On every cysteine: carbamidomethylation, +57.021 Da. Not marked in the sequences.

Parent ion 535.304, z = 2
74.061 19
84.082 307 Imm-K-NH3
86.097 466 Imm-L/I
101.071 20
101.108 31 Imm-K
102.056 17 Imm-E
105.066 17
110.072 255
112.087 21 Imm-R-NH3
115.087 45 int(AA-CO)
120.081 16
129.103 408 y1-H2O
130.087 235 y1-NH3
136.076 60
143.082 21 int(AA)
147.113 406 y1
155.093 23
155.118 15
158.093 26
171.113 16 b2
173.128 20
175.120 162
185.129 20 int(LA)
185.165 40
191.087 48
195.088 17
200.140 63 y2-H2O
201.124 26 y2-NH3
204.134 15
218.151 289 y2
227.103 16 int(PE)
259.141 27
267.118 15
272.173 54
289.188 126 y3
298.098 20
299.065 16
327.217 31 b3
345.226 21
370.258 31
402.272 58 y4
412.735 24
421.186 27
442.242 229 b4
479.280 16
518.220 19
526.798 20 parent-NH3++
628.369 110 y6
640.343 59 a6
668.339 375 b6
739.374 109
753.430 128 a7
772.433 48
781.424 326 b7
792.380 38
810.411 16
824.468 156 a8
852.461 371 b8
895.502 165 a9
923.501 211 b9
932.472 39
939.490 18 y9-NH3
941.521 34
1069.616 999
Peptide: LGRDPELAAK (0.99)
PTMs: none | Molecular formula: C46H80N14O15 | Share of listed intensity explained: 67% | Bonds covered: 7 of 9 | Source protein: DUF501 domain-containing protein (SRIMR7_24615, A0ABY3Z4U8) | Species: Streptomyces rimosus | Residues whose order the peaks leave open: L1-G2, P5-E6

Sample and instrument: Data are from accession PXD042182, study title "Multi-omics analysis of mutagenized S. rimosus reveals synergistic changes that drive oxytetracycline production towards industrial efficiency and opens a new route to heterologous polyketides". Sample species: Streptomyces rimosus subsp. rimosus. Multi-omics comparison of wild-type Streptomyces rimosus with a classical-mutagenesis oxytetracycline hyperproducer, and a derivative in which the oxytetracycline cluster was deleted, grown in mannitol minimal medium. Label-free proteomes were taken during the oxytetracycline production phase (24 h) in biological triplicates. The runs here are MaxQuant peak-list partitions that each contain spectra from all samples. Sample details: material: cells. The protease here was trypsin. Spectra from Q Exactive HF. The peak lists were processed by MaxQuant, which moves fragments of known charge to their 1+ m/z.